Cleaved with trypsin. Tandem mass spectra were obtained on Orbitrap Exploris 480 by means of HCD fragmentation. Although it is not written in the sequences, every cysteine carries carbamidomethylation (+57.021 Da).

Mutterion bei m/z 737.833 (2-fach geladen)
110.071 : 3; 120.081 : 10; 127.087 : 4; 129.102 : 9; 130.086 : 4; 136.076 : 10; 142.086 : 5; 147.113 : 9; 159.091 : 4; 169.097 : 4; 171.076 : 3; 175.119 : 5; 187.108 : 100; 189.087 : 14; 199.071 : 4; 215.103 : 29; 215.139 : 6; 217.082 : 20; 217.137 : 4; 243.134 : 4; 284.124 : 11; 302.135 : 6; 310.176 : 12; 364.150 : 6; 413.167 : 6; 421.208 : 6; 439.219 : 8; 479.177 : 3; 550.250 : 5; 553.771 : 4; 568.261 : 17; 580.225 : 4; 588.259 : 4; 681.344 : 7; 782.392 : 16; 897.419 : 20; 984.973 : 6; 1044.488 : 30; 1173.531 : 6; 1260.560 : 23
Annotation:
- 147.113: y1
- 310.176: y2
- 439.219: y3
- 568.261: y4
- 681.344: y5
- 782.392: y6
- 897.419: y7
- 1044.488: y8
- 1173.531: y9
- 1260.560: y10
- 215.103: b2
- 302.135: b3
- 129.102: y1-H2O
- 130.086: y1-NH3
- 421.208: y3-H2O
- 550.250: y4-H2O
- 284.124: b3-H2O
- 413.167: b4-H2O
- 187.108: a2
- 189.087: int SE-CO
- 199.071: int SE-H2O
- 215.139: int TI
- 217.082: int SE
- 243.134: int IE
- 364.150: int SEF
- 479.177: int SEFD
- 120.081: imm. F
- 136.076: imm. Y
ID: DVSEFDTIEEYK
Chance of being right: 0.99
Modifications: none | Molecular formula: C65H95N13O26 | Monoisotopic mass: 1473.6511 Da | Intensity explained: 89% | Observed mass: 1473.651 Da